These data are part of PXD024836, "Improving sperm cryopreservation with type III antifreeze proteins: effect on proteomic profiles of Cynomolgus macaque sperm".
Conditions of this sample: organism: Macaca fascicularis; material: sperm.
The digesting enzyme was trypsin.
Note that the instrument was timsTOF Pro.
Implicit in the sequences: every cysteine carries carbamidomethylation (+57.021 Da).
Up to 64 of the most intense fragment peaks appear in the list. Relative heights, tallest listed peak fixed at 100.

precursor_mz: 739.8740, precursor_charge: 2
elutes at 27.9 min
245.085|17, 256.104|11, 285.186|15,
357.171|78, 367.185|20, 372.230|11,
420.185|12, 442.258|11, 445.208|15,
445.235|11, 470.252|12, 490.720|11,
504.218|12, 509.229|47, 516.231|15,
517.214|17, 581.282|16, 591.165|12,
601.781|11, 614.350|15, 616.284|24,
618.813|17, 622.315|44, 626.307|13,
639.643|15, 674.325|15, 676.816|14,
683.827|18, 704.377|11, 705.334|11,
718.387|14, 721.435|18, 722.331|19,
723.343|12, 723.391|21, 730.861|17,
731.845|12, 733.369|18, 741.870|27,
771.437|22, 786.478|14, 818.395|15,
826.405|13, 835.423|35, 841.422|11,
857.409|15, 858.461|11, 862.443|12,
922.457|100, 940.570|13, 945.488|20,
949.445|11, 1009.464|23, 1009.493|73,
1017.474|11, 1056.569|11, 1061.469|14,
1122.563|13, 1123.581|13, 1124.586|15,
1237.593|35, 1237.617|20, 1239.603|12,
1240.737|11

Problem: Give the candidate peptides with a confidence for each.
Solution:
1. LQDLSSNVLM(ox)TNK | near certain

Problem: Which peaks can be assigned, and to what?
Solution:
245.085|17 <?>, 256.104|11 <?>, 285.186|15 <?>,
357.171|78 <b3>, 367.185|20 <?>, 372.230|11 <?>,
420.185|12 <?>, 442.258|11 <a4>, 445.208|15 <?>,
445.235|11 <y4-CH4SO>, 470.252|12 <b4>, 490.720|11 <?>,
504.218|12 <?>, 509.229|47 <y4>, 516.231|15 <?>,
517.214|17 <?>, 581.282|16 <?>, 591.165|12 <?>,
601.781|11 <?>, 614.350|15 <?>, 616.284|24 <?>,
618.813|17 <?>, 622.315|44 <y5>, 626.307|13 <b6-H2O>,
639.643|15 <?>, 674.325|15 <y12-H2O(2+)>, 676.816|14 <?>,
683.827|18 <?>, 704.377|11 <?>, 705.334|11 <?>,
718.387|14 <?>, 721.435|18 <?>, 722.331|19 <?>,
723.343|12 <?>, 723.391|21 <?>, 730.861|17 <p-H2O(2+)>,
731.845|12 <?>, 733.369|18 <?>, 741.870|27 <?>,
771.437|22 <?>, 786.478|14 <?>, 818.395|15 <y7-NH3>,
826.405|13 <?>, 835.423|35 <y7>, 841.422|11 <?>,
857.409|15 <b8>, 858.461|11 <y8-CH4SO>, 862.443|12 <?>,
922.457|100 <y8>, 940.570|13 <?>, 945.488|20 <y9-CH4SO>,
949.445|11 <?>, 1009.464|23 <?>, 1009.493|73 <y9>,
1017.474|11 <?>, 1056.569|11 <?>, 1061.469|14 <?>,
1122.563|13 <y10>, 1123.581|13 <?>, 1124.586|15 <?>,
1237.593|35 <?>, 1237.617|20 <y11>, 1239.603|12 <?>,
1240.737|11 <?>